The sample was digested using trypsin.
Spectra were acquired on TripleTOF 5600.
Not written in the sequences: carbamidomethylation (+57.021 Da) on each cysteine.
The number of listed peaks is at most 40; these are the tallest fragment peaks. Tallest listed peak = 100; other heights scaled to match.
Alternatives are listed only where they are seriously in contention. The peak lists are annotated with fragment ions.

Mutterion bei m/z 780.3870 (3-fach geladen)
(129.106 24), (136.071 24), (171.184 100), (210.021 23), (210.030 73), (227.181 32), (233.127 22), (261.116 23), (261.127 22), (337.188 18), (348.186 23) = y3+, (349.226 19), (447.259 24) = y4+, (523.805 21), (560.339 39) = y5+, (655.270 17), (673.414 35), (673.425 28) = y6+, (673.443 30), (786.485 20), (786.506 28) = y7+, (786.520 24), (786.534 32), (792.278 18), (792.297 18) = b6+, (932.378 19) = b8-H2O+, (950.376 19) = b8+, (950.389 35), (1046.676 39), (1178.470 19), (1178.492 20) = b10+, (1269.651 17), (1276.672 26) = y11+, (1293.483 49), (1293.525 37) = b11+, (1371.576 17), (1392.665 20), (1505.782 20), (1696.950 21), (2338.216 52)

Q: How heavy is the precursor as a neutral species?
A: Evaluating 3 × (m/z − 1.00728) gives 2338.139 Da.

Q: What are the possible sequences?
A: DMERMEASLDDPYILIVNSK (high)